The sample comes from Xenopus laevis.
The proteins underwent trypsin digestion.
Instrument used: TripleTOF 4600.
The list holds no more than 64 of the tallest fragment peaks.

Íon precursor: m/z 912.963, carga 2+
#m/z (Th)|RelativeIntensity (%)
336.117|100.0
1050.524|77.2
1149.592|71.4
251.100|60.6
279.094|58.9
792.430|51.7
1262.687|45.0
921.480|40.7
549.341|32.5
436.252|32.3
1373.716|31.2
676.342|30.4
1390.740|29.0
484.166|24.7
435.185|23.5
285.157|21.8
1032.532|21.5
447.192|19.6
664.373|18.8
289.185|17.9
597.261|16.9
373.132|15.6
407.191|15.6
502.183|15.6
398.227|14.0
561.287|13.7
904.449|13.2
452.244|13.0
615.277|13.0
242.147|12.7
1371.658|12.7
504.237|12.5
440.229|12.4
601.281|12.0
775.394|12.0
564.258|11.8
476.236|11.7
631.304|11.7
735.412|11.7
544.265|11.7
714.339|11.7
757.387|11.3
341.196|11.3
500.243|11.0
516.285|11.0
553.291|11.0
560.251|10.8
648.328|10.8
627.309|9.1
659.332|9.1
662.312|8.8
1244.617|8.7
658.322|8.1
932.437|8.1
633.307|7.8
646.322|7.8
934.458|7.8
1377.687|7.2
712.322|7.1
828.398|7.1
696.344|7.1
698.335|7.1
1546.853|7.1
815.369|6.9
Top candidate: DYGVQLVEEGADLFAAK
Match confidence: 50%
Close rivals: DYGVQLVEEGADIFAAK (50%)
Fragment assignments (top candidate): a2 251.100 | b2 279.094 | int. GVQ 285.157 | y3 289.185 | b3 336.117 | b4 435.185 | y4 436.252 | y9-H2O++ 452.244 | y5 549.341 | b6-H2O 658.322 | y6 664.373 | b6 676.342 | y7 735.412 | b7-H2O 757.387 | b7 775.394 | y8 792.430 | b8 904.449 | y9 921.480 | y10 1050.524 | y11 1149.592 | y12 1262.687 | b13-H2O 1371.658 | y13-NH3 1373.716 | y13 1390.740 | y15 1546.853